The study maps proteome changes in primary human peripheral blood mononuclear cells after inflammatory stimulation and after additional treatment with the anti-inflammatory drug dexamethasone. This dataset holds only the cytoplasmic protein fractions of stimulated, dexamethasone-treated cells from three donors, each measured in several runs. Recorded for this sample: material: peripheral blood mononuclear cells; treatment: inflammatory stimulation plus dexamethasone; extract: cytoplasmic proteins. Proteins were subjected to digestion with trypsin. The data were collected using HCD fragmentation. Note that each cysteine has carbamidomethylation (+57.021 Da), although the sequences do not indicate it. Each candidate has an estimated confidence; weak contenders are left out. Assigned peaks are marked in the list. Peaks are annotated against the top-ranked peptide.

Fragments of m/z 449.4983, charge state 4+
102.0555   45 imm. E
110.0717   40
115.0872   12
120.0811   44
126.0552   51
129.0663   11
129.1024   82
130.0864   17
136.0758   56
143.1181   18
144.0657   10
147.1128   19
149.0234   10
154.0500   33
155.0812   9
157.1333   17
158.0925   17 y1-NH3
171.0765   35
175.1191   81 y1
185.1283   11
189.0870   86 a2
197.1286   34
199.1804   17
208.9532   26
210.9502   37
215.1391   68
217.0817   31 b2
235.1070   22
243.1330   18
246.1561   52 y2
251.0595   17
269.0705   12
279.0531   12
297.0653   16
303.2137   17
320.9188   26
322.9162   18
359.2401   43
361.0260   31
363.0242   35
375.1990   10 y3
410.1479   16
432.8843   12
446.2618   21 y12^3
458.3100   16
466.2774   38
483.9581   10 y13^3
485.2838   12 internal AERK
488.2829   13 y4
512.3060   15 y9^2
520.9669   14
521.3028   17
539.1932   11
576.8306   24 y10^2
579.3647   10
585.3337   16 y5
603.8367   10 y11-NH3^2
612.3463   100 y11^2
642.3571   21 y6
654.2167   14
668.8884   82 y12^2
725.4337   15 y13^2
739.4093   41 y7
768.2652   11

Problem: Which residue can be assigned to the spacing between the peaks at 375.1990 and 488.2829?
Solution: The gap amounts to 113.0839; the matching residue is leucine or isoleucine (L/I) at residue mass 113.0841.

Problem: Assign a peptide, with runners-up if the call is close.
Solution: SEELLAERKPGPLEAR (prob. 99%)

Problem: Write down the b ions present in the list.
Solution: b2.